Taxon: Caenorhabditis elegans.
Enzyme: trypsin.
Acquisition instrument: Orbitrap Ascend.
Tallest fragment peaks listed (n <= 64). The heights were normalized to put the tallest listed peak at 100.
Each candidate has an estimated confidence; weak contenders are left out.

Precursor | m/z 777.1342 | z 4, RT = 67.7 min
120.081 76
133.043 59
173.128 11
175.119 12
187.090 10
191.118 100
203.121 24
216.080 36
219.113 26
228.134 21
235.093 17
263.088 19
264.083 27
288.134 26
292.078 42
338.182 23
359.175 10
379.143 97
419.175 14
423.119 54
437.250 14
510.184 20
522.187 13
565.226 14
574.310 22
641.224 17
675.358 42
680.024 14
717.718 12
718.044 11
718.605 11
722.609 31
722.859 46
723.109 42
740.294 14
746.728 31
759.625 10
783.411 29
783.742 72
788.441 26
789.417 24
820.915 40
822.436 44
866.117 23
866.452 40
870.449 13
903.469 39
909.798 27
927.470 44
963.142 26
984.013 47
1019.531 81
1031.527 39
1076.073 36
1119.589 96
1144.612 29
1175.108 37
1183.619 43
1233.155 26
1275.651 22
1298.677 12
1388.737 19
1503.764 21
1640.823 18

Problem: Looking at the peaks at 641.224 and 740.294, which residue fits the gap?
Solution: Difference 99.070, in line with valine (V) (residue mass 99.068).

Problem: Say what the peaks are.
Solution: 175.12 is y1 +R; 338.18 is y2 +Y; 437.25 is y3 +V; 574.31 is y4 +H; 675.36 is y5 +T; 788.44 is y6 +I; 903.47 is y7 +D; 1031.53 is y8 +Q; 1144.61 is y9 +L; 1275.65 is y10 +M; 1388.74 is y11 +L; 1503.76 is y12 +D; 1640.82 is y13 +H; 820.92 is y13++; 870.45 is y14++ +V; 927.47 is y15++ +N; 984.01 is y16++ +I; 1019.53 is y17++ +A; 680.02 is y17+++; 1076.07 is y18++ +L; 717.72 is y18+++; 1119.59 is y19++ +S; 746.73 is y19+++; 1183.62 is y20++ +Q; 789.42 is y20+++; 1233.16 is y21++ +V; 822.44 is y21+++; 1298.68 is y22++ +M; 866.12 is y22+++; 909.80 is y23+++ +M; 963.14 is y24+++ +C[+57.0215]; 722.61 is y24++++; 219.11 is b2 +AF; 379.14 is b3 +C[+57.0215]; 510.18 is b4 +M; 641.22 is b5 +M; 740.29 is b6 +V; 1175.11 is y20-NH3++; 191.12 is a2; 228.13 is internal VQ; 235.09 is internal MM-CO; 263.09 is internal MM; 264.08 is internal C[+57.0215]M-CO; 292.08 is internal C[+57.0215]M; 359.18 is internal MVQ; 423.12 is internal C[+57.0215]MM; 522.19 is internal C[+57.0215]MMV; 120.08 is immonium F; 133.04 is immonium C(cam); 722.86 is y24++++ isotope; 723.11 is y24++++ 2nd isotope; 866.45 is y22+++ isotope

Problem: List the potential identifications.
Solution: AFC[+57.0215]MMVQSLAINVHDLMLQDITHVYR
P(correct): 99%